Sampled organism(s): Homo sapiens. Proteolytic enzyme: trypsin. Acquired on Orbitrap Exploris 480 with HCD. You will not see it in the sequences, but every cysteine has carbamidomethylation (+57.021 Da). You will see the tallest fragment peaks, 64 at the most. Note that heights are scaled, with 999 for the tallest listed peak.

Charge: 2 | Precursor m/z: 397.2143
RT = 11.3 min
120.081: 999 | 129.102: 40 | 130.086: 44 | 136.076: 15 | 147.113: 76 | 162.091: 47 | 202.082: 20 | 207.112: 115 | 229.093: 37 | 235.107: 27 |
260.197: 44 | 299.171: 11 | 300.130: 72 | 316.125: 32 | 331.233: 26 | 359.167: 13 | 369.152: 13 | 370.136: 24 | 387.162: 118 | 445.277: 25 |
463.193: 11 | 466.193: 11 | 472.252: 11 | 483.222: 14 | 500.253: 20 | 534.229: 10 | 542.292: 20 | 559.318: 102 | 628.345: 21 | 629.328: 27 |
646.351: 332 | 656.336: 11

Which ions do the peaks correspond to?
129.102	y1-H2O
130.086	y1-NH3
136.076	imm. Y
147.113	y1
207.112	a2
235.107	b2
260.197	y2
299.171	NAI internal
300.130	ANN internal
331.233	y3
445.277	y4
463.193	b4
534.229	b5
542.292	y5-NH3
559.318	y5

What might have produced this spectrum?
YANNAIK (0.99)

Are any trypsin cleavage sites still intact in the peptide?
No.

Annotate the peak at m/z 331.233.
Ion y3 is the peak at m/z 331.233: the last 3 residues (AIK), charge 1+.